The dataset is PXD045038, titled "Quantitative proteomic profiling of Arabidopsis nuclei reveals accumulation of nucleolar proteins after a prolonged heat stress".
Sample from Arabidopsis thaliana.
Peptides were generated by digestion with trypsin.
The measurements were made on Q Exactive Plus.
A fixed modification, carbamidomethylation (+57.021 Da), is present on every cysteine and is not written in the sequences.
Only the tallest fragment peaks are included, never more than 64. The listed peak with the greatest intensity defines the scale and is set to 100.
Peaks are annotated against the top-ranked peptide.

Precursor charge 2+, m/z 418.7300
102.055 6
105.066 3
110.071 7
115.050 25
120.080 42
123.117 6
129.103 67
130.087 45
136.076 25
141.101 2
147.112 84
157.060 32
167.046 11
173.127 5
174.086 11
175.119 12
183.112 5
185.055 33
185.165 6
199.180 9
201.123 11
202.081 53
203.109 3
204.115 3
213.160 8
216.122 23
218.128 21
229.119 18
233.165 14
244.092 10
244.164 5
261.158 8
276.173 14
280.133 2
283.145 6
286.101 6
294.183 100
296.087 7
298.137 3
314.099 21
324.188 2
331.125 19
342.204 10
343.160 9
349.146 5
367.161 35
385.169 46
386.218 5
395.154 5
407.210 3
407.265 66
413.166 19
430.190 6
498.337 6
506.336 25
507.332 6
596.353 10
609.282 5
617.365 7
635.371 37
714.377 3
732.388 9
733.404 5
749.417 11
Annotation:
- 147.112: y1
- 294.183: y2
- 407.265: y3
- 506.336: y4
- 635.371: y5
- 749.417: y6
- 202.081: b2
- 331.125: b3
- 430.190: b4
- 129.103: y1-H2O
- 130.087: y1-NH3
- 617.365: y5-H2O
- 732.388: y6-NH3
- 185.055: b2-NH3
- 314.099: b3-NH3
- 413.166: b4-NH3
- 174.086: a2
- 185.165: internal-VI-CO
- 201.123: internal-EV-CO
- 213.160: internal-VI
- 229.119: internal-EV
- 233.165: internal-IF-CO
- 244.092: internal-NE
- 261.158: internal-IF
- 324.188: internal-EVI-H2O
- 342.204: internal-EVI
- 343.160: internal-NEV
- 102.055: imm(E)
- 120.080: imm(F)
Candidate: SNEVIFK - 0.99
Mods: none | Molecular formula: C38H61N9O12 | Cleavages seen: 6 of 6 | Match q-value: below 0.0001 | Measured neutral mass: 835.445 Da | Order not fixed by the main ion series: none